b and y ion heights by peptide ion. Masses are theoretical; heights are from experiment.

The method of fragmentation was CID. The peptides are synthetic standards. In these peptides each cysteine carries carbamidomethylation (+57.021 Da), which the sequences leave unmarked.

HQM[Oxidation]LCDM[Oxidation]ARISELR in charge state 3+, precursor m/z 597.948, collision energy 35
175.119 31 y1
207.084 13 b3++
209.126 5 y3++
252.642 16 y4++
263.626 5 b4++
266.125 111 b2
288.203 627 y2
309.184 18 y5++
387.235 35 y6++
401.155 17 b6++
413.160 15 b3
417.246 11 y3
474.672 18 b7++
496.271 296 y8++
504.278 89 y4
510.191 24 b8++
526.244 155 b4
553.785 146 y9++
617.362 42 y5
633.800 79 y10++
644.783 25 b10++
686.275 50 b5
690.342 187 y11++
752.821 999 b12++
763.860 454 y12++
773.463 28 y6
801.302 189 b6
809.363 96 b13++
827.889 291 y13++
844.500 4 y7
948.337 11 b7
991.535 3 y8
1019.374 21 b8
1106.562 1 y9
1288.560 7 b10
1379.677 2 y11

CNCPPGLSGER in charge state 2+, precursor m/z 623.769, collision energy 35
175.119 9 y1
275.081 196 b2
281.153 23 y5++
304.162 15 y2
358.190 31 y7++
361.183 60 y3
406.717 75 y8++
435.112 590 b3
448.215 179 y4
486.732 154 y9++
532.164 95 b4
543.753 105 y10++
561.299 87 y5
618.321 80 y6
629.217 40 b5
686.238 46 b6
715.373 173 y7
799.323 118 b7
812.426 999 y8
886.355 50 b8
943.376 17 b9
972.457 232 y9
1072.419 70 b10
1086.500 6 y10

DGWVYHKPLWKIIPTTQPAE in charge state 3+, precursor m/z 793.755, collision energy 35
316.150 127 y3
359.135 13 b3
444.209 7 y4
458.203 10 b4
492.240 14 b8++
545.257 4 y5
549.314 2 y10++
621.267 9 b5
642.353 9 y11++
646.304 17 y6
743.357 101 y7
747.422 20 y13++
758.326 25 b6
762.411 38 b12++
811.469 4 y14++
818.954 249 b13++
856.441 10 y8
867.480 18 b14++
879.999 14 y15++
886.421 18 b7
918.004 21 b15++
961.530 30 y16++
968.528 73 b16++
969.525 38 y9
1011.065 29 y17++
1032.557 999 b17++
1081.083 20 b18++
1096.557 9 b9
1097.620 7 y10
1116.602 105 b19++
1132.615 7 y19++
1282.637 5 b10
1283.699 3 y11
1396.783 1 y12
1410.732 1 b11
1493.836 1 y13
1523.816 1 b12
1621.931 1 y14
1636.900 2 b13

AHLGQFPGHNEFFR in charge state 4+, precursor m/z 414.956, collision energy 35
161.597 1 y2++
175.119 8 y1
190.108 1 b4++
209.103 4 b2
235.132 2 y3++
254.137 32 b5++
315.828 5 b9+++
322.187 16 y2
327.672 272 b6++
335.163 374 y8+++
356.674 6 y5++
376.198 15 b7++
379.209 10 b4
384.186 51 y9+++
404.709 3 b8++
425.204 8 y6++
445.879 7 y11+++
453.714 26 y7++
469.256 8 y3
473.238 1 b9++
483.574 7 y12+++
494.902 2 b13+++
502.241 999 y8++
507.267 121 b5
529.260 6 y13+++
530.260 5 b10++
575.775 115 y9++
594.781 25 b11++
598.298 1 y4
654.336 77 b6
668.315 1 y11++
712.341 1 y5
741.849 1 b13++
849.400 1 y6
906.422 1 y7

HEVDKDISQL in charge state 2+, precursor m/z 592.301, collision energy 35
260.160 78 y2
267.109 532 b2
305.153 1 b5++
347.193 153 y3
362.667 32 b6++
366.177 150 b3
419.209 109 b7++
459.251 12 y8++
460.277 64 y4
462.725 67 b8++
481.204 274 b4
523.772 8 y9++
526.754 702 b9++
575.304 331 y5
609.299 90 b5
703.398 170 y6
724.326 137 b6
818.425 260 y7
837.410 535 b7
917.494 999 y8
924.442 285 b8
1046.536 420 y9
1052.501 14 b9

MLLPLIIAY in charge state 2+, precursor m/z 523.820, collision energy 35
182.081 356 y1
245.132 287 b2
253.118 170 y2
358.216 438 b3
366.202 470 y3
479.286 350 y4
568.353 49 b5
592.370 10 y5
681.437 999 b6
689.423 144 y6
794.521 361 b7
802.507 4 y7
865.558 571 b8
915.591 60 y8

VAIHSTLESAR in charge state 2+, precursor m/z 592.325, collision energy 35
171.113 6 b2
175.119 14 y1
246.156 11 y2
284.197 16 b3
288.161 2 y5++
305.171 2 b6++
333.188 115 y3
421.256 224 b4
426.235 3 b8++
450.730 952 y8++
462.231 113 y4
505.269 4 b10++
507.272 499 y9++
508.288 100 b5
542.791 121 y10++
575.315 144 y5
609.336 24 b6
676.362 302 y6
722.420 44 b7
763.394 999 y7
851.462 80 b8
900.453 386 y8
938.494 14 b9
1009.531 13 b10
1013.537 52 y9
1084.575 3 y10

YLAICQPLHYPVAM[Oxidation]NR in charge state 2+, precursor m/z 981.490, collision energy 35
277.155 18 b2
289.162 30 y2
348.192 105 b3
436.197 35 y3
461.276 47 b4
502.243 27 y8++
507.234 60 y4
548.784 13 b9++
606.303 20 y5
607.311 26 y10++
621.307 60 b5
630.316 48 b10++
671.340 38 y11++
703.356 734 y6
728.376 22 b12++
749.365 132 b6
751.356 162 y12++
807.898 177 y13++
837.413 23 b14++
843.416 285 y14++
846.418 45 b7
866.419 630 y7
894.434 16 b15++
899.958 31 y15++
959.502 144 b8
1003.478 323 y8
1096.561 590 b9
1116.562 61 y9
1213.615 999 y10
1259.624 844 b10
1341.673 163 y11
1356.677 18 b11
1455.745 94 b12
1501.704 260 y12
1526.782 74 b13
1614.788 21 y13
1673.818 18 b14
1685.825 24 y14
1787.861 45 b15

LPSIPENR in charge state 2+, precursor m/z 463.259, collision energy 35
175.119 5 y1
211.144 100 b2
258.132 147 y4++
289.162 98 y2
298.176 139 b3
314.674 6 y5++
358.190 15 y6++
406.717 999 y7++
411.260 257 b4
418.204 17 y3
508.313 2 b5
515.257 998 y4
628.341 87 y5
637.356 52 b6
715.373 371 y6
751.398 3 b7
812.426 54 y7

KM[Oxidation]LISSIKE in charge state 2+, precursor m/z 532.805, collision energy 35
276.138 191 b2
276.155 191 y2
282.155 4 y5++
295.173 2 b5++
338.689 6 b6++
338.697 6 y6++
389.222 52 b3
389.239 52 y3
395.231 7 b7++
395.239 7 y7++
459.278 72 b8++
468.757 38 y8++
476.271 51 y4
502.306 131 b4
563.304 149 y5
589.338 40 b5
676.370 133 b6
676.388 133 y6
789.454 999 b7
789.472 999 y7
917.549 121 b8
936.507 344 y8

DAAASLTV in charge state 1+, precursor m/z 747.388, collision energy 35
219.134 7 y2
258.108 16 b3
329.146 37 b4
332.218 5 y3
416.178 95 b5
419.250 38 y4
490.287 39 y5
529.262 779 b6
561.324 60 y6
630.309 999 b7
632.361 16 y7